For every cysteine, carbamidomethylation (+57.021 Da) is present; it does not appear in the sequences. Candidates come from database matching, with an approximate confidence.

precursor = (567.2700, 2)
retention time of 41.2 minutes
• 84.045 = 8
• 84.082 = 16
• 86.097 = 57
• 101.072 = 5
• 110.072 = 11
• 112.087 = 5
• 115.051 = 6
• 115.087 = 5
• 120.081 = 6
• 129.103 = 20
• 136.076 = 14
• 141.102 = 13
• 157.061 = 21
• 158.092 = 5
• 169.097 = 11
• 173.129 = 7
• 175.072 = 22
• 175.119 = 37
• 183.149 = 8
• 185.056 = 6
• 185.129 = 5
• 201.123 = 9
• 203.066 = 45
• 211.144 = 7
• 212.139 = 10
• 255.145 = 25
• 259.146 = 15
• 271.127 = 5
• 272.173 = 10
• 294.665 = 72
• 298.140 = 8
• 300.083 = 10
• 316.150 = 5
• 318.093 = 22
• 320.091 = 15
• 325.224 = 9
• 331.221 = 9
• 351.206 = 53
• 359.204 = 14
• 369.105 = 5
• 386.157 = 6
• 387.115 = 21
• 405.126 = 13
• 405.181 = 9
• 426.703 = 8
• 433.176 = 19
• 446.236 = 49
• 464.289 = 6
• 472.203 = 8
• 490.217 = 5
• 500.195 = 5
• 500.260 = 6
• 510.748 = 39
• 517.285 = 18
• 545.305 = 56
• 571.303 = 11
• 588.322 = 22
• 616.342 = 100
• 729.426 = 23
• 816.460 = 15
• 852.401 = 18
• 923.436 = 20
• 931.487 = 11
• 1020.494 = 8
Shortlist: {"SDDSLAVSSPR": "90%"}
Mods: none
Chemical formula: C45H76N14O20
Calculated mass: 1132.5360 Da
Precursor mass error: -9.3 ppm
Matched intensity: 52%
Organism: Homo sapiens
Neutral mass: 1132.525 Da
What each peak is: 616.34: y6, 86.10: imm. L/I, 545.31: y5, 446.24: y4, 203.07: b2, 175.12: y1, 255.15: y2-NH3, 729.43: y7, 318.09: b3, 175.07: a2, 387.12: b4-H2O, 816.46: y8, 359.20: y3, 405.13: b4, 931.49: y9, 272.17: y2, 300.08: b3-H2O, 201.12: internal SL, 298.14: internal DSL-H2O, 173.13: internal SL-CO, 185.06: b2-H2O, 316.15: internal DSL, 112.09: imm. R-NH3, 158.09: y1-NH3, 500.20: b5-H2O, 185.13: internal LA

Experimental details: Sampled organism(s): Homo sapiens. Sample conditions: material: colon mucosa biopsy (sigmoid); clinical group: ulcerative colitis (non-inflamed tissue); method: nanoLC C18, Q Exactive Plus, positive DDA, label-free. Tandem mass spectra were obtained by HCD.